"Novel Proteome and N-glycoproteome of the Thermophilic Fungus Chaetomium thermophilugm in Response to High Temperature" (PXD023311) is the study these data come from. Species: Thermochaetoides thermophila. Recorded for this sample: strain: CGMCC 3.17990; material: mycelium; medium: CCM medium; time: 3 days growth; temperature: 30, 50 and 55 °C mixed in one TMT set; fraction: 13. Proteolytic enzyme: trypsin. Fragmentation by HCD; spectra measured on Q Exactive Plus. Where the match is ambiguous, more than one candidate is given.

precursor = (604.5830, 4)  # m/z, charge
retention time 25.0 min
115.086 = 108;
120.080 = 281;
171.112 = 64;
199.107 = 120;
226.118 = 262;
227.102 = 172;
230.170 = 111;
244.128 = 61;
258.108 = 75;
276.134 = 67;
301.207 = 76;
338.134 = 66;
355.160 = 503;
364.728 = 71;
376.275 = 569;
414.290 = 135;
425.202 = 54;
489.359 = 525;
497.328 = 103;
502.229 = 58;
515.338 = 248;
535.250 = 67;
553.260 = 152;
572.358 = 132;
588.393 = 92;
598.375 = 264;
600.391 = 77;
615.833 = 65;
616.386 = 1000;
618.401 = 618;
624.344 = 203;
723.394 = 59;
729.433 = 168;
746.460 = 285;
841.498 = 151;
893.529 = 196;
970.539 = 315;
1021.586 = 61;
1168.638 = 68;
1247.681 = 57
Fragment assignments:
616.39	b4
618.40	y3
376.28	y1
489.36	y2
355.16	internal PQE
970.54	b7
746.46	y4
120.08	Imm-F
598.38	b4-H2O
226.12	internal PQ
515.34	b3
624.34	y8++
893.53	y5
227.10	internal EP
729.43	y4-NH3
553.26	internal PQEPT
841.50	b6
414.29	b2
199.11	internal TP
230.17	tag ion
497.33	b3-H2O
588.39	a4
600.39	y3-H2O
301.21	b1
258.11	internal QE
364.73	y4-H2O++
1168.64	b9
276.13	internal QF
615.83	y8-NH3++
171.11	internal TP-CO
1021.59	y6
723.39	y10++
502.23	internal PEQF
1247.68	y8
425.20	internal EPTP
Sequence: (+229.16)-AITTPQEPTPEQFQELK(+229.16) (almost certain, 99%)
Molecular formula: C103[13C]8H177N23[15N]2O34; Theoretical neutral mass: 2414.3099 Da; Matched intensity: 94%; Bond coverage: 13 of 16; Organism: Chaetomium thermophilum; Precursor neutral mass: 2414.303 Da